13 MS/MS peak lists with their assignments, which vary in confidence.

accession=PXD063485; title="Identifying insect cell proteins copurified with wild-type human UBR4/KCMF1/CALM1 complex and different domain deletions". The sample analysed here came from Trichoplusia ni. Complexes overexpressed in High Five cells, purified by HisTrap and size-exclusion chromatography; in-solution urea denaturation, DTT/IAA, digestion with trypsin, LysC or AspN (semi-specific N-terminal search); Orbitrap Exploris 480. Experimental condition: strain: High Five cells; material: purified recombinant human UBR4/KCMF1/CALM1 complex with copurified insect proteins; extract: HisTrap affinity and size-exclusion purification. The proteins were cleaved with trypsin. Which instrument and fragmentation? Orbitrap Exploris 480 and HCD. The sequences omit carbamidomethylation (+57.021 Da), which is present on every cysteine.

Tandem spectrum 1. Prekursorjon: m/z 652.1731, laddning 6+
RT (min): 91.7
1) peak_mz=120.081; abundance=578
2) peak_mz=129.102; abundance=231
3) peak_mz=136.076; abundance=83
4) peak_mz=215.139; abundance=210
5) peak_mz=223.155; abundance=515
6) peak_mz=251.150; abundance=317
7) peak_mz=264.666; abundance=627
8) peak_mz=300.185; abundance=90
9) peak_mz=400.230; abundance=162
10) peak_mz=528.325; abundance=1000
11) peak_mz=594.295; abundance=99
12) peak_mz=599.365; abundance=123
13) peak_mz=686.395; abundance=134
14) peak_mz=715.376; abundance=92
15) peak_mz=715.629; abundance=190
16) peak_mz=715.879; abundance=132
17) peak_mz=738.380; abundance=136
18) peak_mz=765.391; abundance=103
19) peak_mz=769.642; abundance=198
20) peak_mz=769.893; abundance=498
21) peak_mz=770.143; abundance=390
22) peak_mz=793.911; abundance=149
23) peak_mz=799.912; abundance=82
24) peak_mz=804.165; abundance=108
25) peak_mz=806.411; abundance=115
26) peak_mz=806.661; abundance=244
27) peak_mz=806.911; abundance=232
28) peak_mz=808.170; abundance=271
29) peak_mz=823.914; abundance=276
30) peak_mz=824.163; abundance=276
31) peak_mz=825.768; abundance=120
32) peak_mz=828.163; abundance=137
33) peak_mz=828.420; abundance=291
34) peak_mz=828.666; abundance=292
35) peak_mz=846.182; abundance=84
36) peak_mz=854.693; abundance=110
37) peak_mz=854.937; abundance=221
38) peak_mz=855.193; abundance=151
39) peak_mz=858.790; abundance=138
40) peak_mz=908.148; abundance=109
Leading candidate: HIEISTGPSQHFVFSIRFYSGVDRGTVGFSAPQRK 60%
Fragment ions: 120.081 is F immonium, 129.102 is y1-H2O, 136.076 is Y immonium, 223.155 is a2, 251.150 is b2, 264.666 is y4²⁺, 300.185 is y5²⁺, 528.325 is y4, 594.295 is b11²⁺, 599.365 is y5, 686.395 is y6, 738.380 is b7, 825.768 is y22³⁺, 858.790 is y23³⁺

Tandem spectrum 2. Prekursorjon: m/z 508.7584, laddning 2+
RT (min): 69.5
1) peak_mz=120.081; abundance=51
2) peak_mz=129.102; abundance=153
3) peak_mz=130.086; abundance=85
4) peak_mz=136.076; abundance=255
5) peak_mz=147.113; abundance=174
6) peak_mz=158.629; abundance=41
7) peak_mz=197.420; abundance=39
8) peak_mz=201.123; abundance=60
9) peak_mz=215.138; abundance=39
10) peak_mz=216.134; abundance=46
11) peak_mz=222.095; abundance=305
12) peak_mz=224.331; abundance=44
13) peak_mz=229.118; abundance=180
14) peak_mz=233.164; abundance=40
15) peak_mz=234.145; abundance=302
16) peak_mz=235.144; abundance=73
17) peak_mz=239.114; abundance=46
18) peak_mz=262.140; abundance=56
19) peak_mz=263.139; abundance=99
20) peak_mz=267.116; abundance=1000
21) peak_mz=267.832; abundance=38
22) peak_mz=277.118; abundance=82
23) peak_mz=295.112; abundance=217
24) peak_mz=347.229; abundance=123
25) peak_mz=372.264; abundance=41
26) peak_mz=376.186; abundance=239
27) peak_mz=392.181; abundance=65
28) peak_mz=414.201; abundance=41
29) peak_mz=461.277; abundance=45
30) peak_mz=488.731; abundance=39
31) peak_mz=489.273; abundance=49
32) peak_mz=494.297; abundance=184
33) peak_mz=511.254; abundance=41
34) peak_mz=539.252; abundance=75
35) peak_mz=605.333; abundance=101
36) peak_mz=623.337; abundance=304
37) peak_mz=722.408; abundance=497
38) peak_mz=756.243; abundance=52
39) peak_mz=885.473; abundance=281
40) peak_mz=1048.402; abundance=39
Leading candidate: MYVEFISK 99%
From protein: Zinc finger protein 184-like isoform X1 (LOC113505628, A0A7E5WUK3)
Fragment ions: 120.081 is F immonium, 129.102 is y1-H2O, 130.086 is y1-NH3, 136.076 is Y immonium, 147.113 is y1, 201.123 is int(IS), 216.134 is y2-H2O, 229.118 is int(VE), 234.145 is y2, 235.144 is int(YV-CO), 263.139 is int(YV), 267.116 is a2, 277.118 is int(EF), 295.112 is b2, 347.229 is y3, 376.186 is int(VEF), 392.181 is int(YVE), 489.273 is int(VEFI), 494.297 is y4, 539.252 is int(YVEF), 605.333 is y5-H2O, 623.337 is y5, 722.408 is y6, 885.473 is y7

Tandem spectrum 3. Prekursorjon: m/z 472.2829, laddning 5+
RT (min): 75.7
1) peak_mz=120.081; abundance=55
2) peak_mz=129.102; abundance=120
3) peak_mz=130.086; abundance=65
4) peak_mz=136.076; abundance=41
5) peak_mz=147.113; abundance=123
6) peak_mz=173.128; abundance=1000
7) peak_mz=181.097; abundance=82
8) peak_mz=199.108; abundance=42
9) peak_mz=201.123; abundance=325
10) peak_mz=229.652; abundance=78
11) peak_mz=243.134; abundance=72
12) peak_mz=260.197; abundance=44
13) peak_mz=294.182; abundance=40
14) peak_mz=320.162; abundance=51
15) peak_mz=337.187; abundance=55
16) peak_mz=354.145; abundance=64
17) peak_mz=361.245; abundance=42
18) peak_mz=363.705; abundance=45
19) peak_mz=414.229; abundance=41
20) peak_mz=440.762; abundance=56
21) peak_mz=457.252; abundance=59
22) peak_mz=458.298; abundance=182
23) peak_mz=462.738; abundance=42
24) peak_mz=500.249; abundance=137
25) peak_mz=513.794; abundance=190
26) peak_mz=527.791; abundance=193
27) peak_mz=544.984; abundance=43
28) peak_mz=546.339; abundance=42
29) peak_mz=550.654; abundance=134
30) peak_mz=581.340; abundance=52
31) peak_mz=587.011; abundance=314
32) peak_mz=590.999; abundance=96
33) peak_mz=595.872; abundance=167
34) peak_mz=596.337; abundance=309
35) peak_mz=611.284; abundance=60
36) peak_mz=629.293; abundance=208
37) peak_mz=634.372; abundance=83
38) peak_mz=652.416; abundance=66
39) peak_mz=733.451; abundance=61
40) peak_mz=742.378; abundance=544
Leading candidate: NRRAVETNLLVLRNHLPTLK 99%
From protein: Midasin (LOC113494871, A0A7E5VLK3)
Fragment ions: 129.102 is y1-H2O, 130.086 is y1-NH3, 147.113 is y1, 229.652 is y4²⁺, 260.197 is y2, 361.245 is y3, 363.705 is b6²⁺, 414.229 is b7²⁺, 458.298 is y4, 462.738 is b8-NH3²⁺, 527.791 is b9²⁺, 546.339 is y9²⁺, 550.654 is b14³⁺, 595.872 is y10²⁺, 596.337 is b15³⁺, 652.416 is y11²⁺

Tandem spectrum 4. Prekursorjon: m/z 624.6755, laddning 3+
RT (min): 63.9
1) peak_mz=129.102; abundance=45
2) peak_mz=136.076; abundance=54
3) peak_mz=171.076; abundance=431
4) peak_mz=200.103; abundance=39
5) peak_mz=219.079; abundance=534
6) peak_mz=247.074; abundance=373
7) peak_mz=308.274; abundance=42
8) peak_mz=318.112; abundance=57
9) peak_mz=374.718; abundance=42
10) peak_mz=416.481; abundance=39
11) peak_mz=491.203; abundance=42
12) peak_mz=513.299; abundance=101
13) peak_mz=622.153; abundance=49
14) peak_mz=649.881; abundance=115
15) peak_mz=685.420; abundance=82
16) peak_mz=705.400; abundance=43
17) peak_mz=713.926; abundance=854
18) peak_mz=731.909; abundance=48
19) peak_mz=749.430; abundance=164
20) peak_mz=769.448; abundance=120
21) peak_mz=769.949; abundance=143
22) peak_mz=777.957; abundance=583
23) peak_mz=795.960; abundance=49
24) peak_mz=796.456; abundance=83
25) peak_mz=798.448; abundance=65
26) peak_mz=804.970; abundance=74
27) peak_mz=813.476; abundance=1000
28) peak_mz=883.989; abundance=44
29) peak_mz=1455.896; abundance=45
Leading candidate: DMAQGQVLAVRRLTGEK 90%
From protein: Bifunctional glutamate/proline--tRNA ligase (LOC113498448, A0A7E5W0U1)
Fragment ions: 129.102 is y1-H2O, 200.103 is int(AQ), 219.079 is a2, 247.074 is b2, 318.112 is b3, 685.420 is y12²⁺, 713.926 is y13²⁺, 769.448 is y14-NH3²⁺, 769.949 is y14-NH3²⁺ M+1, 777.957 is y14²⁺, 804.970 is y15-NH3²⁺, 813.476 is y15²⁺

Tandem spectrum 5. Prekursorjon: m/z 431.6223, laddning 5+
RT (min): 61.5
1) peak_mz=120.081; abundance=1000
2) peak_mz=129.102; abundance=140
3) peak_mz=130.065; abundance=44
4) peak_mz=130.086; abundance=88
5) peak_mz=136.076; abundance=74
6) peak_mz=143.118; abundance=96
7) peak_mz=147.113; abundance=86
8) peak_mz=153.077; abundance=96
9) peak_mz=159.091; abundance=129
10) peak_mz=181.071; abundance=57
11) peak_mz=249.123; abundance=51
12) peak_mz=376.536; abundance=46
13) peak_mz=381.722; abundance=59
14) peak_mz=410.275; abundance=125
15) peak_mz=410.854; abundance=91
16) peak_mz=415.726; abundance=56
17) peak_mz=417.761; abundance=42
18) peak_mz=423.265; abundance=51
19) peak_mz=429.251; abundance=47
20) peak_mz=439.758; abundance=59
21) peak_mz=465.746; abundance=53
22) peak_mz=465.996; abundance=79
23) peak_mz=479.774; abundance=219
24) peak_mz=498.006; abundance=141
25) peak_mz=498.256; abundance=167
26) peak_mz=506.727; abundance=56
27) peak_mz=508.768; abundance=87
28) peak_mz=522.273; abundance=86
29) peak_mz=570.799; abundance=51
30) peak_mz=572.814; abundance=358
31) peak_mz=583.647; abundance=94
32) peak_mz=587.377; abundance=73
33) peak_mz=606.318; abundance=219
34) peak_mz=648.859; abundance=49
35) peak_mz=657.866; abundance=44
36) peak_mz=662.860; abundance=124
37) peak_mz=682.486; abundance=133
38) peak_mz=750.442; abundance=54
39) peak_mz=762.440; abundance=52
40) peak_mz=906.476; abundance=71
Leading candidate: FEEAARKEDEASVERLFK 60%
Fragment ions: 120.081 is F immonium, 129.102 is y1-H2O, 130.086 is y1-NH3, 147.113 is y1, 249.123 is a2, 439.758 is y7²⁺, 583.647 is y15³⁺

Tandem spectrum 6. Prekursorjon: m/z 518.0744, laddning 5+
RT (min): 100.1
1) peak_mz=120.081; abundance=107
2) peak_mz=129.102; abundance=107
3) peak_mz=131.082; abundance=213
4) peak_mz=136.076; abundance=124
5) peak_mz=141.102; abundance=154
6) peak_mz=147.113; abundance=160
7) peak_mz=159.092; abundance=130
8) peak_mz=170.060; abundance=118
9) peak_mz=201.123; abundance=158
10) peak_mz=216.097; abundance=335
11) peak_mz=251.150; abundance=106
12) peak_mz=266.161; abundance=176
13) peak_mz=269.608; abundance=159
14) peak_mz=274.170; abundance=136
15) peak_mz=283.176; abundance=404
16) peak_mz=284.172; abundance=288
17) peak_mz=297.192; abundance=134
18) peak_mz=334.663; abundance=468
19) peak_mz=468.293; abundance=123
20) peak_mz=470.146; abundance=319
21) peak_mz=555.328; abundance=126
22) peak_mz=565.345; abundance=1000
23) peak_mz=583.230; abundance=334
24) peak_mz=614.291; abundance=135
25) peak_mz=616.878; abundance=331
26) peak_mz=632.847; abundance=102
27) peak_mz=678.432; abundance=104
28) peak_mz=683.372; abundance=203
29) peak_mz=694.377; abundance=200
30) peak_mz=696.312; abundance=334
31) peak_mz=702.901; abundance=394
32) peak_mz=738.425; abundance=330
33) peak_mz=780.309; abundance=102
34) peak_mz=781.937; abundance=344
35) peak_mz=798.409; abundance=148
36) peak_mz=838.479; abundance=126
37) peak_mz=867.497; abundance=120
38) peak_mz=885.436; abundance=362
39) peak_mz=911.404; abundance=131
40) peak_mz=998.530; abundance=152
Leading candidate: GCHDLLSQLSAGDVRDALLPALHK 99%
From protein: EIF-2-alpha kinase activator GCN1 (LOC113504678, A0A7E5WRW0)
Fragment ions: 129.102 is y1-H2O, 147.113 is y1, 201.123 is int(LS), 216.097 is int(SQ), 251.150 is int(LH), 266.161 is y2-H2O, 283.176 is y5²⁺, 284.172 is y2, 468.293 is y4, 470.146 is b4, 565.345 is y5, 583.230 is b5, 616.878 is y11²⁺, 678.432 is y6, 696.312 is b6, 702.901 is y13²⁺, 738.425 is y14²⁺, 781.937 is y15²⁺, 838.479 is y16²⁺, 911.404 is b8

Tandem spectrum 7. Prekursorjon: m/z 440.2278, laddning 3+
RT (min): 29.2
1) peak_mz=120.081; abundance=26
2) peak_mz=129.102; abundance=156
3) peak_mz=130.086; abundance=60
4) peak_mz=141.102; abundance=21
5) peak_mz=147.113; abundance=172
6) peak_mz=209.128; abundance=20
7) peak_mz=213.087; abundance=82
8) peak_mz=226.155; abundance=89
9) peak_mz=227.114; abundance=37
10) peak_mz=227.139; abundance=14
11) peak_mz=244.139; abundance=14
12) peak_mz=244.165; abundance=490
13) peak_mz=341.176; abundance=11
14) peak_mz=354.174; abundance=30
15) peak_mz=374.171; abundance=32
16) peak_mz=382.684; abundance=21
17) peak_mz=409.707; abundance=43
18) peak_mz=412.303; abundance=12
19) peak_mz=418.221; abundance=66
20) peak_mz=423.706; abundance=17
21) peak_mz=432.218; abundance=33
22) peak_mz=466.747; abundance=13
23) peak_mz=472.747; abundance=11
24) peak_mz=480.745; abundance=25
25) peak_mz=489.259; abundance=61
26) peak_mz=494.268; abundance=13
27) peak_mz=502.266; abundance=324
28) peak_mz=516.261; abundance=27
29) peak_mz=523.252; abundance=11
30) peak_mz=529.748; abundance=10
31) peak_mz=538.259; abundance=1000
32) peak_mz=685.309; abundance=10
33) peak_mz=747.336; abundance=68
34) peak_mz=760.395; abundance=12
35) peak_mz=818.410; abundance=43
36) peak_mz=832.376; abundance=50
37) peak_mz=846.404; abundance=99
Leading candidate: SRFCRGVPDPK 99%
From protein: Large ribosomal subunit protein uL16 (LOC113504531, A0A7E5WQP8)
Fragment ions: 120.081 is F immonium, 129.102 is y1-H2O, 130.086 is y1-NH3, 147.113 is y1, 213.087 is int(PD), 226.155 is y2-H2O, 227.114 is b2-NH3, 227.139 is y2-NH3, 244.139 is b2, 244.165 is y2, 354.174 is b5²⁺, 374.171 is b6-NH3²⁺, 382.684 is b6²⁺, 423.706 is b7-NH3²⁺, 432.218 is b7²⁺, 480.745 is b8²⁺, 529.748 is b9-NH3²⁺, 538.259 is b9²⁺, 747.336 is b6-NH3, 846.404 is b7-NH3

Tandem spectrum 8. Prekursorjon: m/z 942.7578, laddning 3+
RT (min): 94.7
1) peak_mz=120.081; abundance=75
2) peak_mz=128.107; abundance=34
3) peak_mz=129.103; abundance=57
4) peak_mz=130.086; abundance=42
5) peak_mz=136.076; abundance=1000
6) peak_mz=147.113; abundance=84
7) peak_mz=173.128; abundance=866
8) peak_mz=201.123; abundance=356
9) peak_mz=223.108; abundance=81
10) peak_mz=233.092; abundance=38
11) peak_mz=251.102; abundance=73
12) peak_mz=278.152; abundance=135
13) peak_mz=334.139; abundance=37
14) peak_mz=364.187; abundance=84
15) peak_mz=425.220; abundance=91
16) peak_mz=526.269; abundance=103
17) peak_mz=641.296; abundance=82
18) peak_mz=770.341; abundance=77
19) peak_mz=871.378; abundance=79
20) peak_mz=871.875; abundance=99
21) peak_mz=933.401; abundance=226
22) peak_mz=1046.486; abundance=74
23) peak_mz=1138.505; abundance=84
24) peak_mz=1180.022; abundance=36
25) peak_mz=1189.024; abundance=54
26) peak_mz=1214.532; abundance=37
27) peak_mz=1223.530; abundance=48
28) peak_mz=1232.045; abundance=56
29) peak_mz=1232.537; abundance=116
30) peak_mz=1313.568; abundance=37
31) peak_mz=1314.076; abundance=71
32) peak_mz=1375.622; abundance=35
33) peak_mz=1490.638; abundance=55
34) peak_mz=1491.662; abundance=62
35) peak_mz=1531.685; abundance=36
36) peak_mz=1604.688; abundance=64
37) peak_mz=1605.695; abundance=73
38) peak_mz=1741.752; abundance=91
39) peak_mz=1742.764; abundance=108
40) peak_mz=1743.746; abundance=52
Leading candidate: SLYSTGTDFIHNDNNTIYEDTFMK 99%
From protein: Uncharacterized protein LOC113498449 (LOC113498449, A0A7E5W0W7)
Fragment ions: 120.081 is F immonium, 129.103 is y1-H2O, 130.086 is y1-NH3, 136.076 is Y immonium, 147.113 is y1, 173.128 is a2, 201.123 is b2, 223.108 is int(YS-CO), 233.092 is int(YS-H2O), 251.102 is int(YS), 278.152 is y2, 364.187 is b3, 425.220 is y3, 526.269 is y4, 641.296 is y5, 770.341 is y6, 871.378 is y14²⁺, 871.875 is y14²⁺ M+1, 933.401 is y7, 1046.486 is y8, 1180.022 is y20-NH3²⁺, 1223.530 is y21-NH3²⁺, 1232.045 is y21²⁺, 1232.537 is y21²⁺ M+1, 1313.568 is y22²⁺, 1314.076 is y22²⁺ M+1, 1375.622 is y11, 1490.638 is y12, 1604.688 is y13, 1605.695 is y13 M+1, 1741.752 is y14, 1742.764 is y14 M+1

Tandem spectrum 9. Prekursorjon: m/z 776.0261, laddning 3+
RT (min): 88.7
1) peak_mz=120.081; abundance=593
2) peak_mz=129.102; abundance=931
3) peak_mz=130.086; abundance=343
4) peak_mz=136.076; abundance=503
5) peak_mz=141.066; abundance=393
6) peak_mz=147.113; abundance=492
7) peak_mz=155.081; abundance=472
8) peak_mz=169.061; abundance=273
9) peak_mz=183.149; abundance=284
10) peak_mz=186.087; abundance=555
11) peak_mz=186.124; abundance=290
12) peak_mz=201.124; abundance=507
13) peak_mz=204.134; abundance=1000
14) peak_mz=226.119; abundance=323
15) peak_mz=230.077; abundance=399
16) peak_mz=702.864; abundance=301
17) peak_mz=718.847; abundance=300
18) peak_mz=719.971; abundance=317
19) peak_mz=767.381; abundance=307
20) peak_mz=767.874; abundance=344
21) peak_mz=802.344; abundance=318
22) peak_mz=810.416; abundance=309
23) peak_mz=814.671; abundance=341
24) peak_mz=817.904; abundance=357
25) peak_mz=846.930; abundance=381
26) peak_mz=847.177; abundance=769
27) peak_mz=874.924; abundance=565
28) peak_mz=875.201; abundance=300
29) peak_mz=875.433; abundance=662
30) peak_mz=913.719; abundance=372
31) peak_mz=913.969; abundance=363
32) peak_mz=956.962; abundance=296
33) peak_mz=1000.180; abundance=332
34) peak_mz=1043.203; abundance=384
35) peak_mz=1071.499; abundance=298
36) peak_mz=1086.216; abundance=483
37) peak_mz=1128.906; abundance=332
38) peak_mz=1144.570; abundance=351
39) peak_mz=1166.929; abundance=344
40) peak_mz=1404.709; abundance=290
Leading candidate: ANDNYNTEFIYRLYSEEGK 90%
From protein: ATP-dependent 6-phosphofructokinase (LOC113496310, A0A7E5VSY2)
Fragment ions: 120.081 is F immonium, 129.102 is y1-H2O, 130.086 is y1-NH3, 136.076 is Y immonium, 147.113 is y1, 169.061 is b2-NH3, 186.087 is b2, 186.124 is y2-H2O, 204.134 is y2, 702.864 is y11²⁺, 767.381 is y12²⁺, 817.904 is y13²⁺, 874.924 is y14²⁺, 875.433 is y14²⁺ M+1, 1144.570 is y9, 1404.709 is y11

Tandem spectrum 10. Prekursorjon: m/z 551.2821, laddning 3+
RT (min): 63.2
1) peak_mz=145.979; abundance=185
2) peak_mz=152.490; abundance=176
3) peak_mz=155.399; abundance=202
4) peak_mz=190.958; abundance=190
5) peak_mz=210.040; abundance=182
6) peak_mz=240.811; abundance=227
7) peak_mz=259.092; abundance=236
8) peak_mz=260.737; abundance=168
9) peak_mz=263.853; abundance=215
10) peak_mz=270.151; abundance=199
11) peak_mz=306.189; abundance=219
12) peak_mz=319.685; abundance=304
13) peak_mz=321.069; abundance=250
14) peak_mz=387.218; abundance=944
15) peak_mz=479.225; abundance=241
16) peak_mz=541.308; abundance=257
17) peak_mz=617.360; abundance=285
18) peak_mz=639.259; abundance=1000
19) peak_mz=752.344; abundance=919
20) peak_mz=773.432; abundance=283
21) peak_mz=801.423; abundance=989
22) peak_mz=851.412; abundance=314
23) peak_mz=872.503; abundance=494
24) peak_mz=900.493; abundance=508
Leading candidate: LGDRVPYVICCATK 90%
From protein: DNA polymerase (LOC113504395, A0A7E5WQL6)
Fragment ions: 319.685 is b6²⁺, 321.069 is int(CC), 479.225 is y4, 541.308 is b5, 639.259 is y5, 752.344 is y6, 773.432 is a7, 801.423 is b7, 851.412 is y7, 872.503 is a8, 900.493 is b8

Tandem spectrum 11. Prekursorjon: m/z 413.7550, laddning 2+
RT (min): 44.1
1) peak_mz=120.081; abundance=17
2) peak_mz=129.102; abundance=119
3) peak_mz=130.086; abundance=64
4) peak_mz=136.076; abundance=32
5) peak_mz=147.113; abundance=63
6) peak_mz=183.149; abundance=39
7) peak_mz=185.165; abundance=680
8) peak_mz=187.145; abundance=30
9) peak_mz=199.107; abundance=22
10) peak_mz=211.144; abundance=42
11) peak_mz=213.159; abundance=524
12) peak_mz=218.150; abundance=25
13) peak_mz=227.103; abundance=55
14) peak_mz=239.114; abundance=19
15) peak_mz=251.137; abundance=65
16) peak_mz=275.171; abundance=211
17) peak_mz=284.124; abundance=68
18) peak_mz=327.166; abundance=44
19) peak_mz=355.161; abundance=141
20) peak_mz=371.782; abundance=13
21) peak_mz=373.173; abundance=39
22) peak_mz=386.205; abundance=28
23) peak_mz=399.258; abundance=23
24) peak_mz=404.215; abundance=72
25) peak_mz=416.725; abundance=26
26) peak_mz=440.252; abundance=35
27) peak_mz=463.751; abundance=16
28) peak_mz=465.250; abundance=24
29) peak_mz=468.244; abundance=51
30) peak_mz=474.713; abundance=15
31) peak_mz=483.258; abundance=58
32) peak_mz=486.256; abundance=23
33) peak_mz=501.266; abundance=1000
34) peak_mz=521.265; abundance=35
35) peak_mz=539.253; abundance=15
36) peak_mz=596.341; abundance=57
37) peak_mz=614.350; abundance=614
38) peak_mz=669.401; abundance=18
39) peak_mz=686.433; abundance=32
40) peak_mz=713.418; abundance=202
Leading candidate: IVIPEGAK 99%
From protein: dihydrolipoyllysine-residue acetyltransferase (LOC113507738, A0A7E5X265)
Fragment ions: 129.102 is y1-H2O, 130.086 is y1-NH3, 147.113 is y1, 183.149 is int(IP-CO), 185.165 is a2, 199.107 is int(PE-CO), 211.144 is int(IP), 213.159 is b2, 218.150 is y2, 227.103 is int(PE), 251.137 is y5²⁺, 275.171 is y3, 284.124 is int(PEG), 355.161 is int(PEGA), 386.205 is y4-H2O, 404.215 is y4, 483.258 is y5-H2O, 501.266 is y5, 596.341 is y6-H2O, 614.350 is y6, 713.418 is y7

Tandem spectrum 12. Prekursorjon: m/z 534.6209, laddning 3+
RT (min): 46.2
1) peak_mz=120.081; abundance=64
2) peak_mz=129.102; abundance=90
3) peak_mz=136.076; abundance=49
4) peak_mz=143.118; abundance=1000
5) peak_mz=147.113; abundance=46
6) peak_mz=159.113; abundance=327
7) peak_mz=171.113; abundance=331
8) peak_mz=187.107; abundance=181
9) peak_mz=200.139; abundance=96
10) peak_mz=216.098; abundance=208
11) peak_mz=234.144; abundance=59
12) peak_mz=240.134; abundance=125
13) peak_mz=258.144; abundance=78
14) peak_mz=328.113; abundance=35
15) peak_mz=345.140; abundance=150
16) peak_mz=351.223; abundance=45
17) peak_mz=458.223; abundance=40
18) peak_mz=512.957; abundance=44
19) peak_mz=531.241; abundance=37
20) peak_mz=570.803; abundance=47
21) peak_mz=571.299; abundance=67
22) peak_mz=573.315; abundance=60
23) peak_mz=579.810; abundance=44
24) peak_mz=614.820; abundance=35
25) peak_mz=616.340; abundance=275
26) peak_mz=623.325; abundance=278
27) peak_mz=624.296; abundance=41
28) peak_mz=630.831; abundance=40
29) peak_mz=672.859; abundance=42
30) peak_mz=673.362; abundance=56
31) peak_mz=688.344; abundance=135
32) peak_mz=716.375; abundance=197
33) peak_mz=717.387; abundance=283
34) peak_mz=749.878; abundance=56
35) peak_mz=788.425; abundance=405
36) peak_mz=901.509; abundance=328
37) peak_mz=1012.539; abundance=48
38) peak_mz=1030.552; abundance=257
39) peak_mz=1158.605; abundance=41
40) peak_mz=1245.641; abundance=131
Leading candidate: AVSVSQELATPRESK 99%
From protein: SWI/SNF-related matrix-associated actin-dependent regulator of chromatin subfamily B member 1-A isoform X1 (LOC113503098, A0A7E5WKR5)
Fragment ions: 129.102 is y1-H2O, 143.118 is a2, 147.113 is y1, 159.113 is int(VS-CO), 171.113 is b2, 187.107 is int(VS), 216.098 is int(SQ), 234.144 is y2, 240.134 is b3-H2O, 258.144 is b3, 345.140 is int(SQE), 458.223 is int(SQEL), 570.803 is y10-H2O²⁺, 571.299 is y10-NH3²⁺, 579.810 is y10²⁺, 616.340 is y5, 623.325 is y11²⁺, 672.859 is y12²⁺, 673.362 is y12²⁺ M+1, 716.375 is y13²⁺, 717.387 is y6, 788.425 is y7, 901.509 is y8, 1012.539 is y9-H2O, 1030.552 is y9, 1158.605 is y10, 1245.641 is y11

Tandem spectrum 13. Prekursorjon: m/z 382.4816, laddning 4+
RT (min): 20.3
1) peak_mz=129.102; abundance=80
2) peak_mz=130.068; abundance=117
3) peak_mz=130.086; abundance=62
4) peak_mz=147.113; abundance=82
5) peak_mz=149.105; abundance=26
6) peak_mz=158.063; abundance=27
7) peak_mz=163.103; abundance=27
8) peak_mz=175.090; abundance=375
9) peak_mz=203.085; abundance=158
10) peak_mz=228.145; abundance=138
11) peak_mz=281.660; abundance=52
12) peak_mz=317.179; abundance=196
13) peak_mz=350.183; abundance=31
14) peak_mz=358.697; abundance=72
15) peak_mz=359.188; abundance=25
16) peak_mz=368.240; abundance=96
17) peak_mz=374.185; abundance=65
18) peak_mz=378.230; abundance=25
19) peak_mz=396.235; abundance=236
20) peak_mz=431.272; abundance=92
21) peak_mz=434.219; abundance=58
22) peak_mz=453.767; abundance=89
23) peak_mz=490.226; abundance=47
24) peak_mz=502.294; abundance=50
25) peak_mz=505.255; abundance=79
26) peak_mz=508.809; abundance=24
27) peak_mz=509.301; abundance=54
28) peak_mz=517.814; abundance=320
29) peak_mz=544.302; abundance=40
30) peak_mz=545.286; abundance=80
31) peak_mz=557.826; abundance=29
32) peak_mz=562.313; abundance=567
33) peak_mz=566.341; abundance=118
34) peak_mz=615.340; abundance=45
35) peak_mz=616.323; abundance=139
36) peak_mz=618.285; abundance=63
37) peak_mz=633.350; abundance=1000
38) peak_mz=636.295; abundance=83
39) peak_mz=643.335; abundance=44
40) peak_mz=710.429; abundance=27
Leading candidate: RAPAPPARPAARPAK 90%
From protein: Zinc finger MYM-type protein 3 isoform X1 (LOC113499467, A0A7E5W553)
Fragment ions: 129.102 is y1-H2O, 130.086 is y1-NH3, 147.113 is y1, 163.103 is b3²⁺, 228.145 is b2, 368.240 is a4, 396.235 is b4, 509.301 is y10-NH3²⁺, 517.814 is y10²⁺, 557.826 is y11-NH3²⁺, 566.341 is y11²⁺, 710.429 is y7